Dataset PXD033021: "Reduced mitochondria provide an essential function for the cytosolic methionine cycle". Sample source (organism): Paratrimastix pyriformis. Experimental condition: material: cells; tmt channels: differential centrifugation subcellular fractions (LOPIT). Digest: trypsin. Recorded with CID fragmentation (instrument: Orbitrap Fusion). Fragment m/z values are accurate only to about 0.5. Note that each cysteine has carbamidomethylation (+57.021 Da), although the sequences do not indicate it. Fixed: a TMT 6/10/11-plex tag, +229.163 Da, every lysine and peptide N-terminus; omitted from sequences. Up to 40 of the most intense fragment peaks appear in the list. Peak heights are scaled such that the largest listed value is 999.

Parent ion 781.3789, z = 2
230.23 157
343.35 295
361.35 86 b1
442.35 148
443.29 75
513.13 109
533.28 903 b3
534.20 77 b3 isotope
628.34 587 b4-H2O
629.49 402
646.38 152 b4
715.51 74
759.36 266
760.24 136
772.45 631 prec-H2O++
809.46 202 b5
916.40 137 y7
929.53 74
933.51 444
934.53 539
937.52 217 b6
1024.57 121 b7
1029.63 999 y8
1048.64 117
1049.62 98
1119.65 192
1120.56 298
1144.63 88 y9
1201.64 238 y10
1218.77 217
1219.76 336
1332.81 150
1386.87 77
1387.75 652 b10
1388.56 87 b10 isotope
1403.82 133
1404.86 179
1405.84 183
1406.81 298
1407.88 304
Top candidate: MGDLYQSFTDR (99%)
Error: -0.8 ppm
Backbone bonds with an ion: 8 of 10
Protein: RING-type domain-containing protein (PAPYR_2627, A0ABQ8UUW8)
Position in protein: 1333-1343
Taxon: Paratrimastix pyriformis
Neutral mass: 1560.743 Da
Order not fixed by the main ion series: F8-D10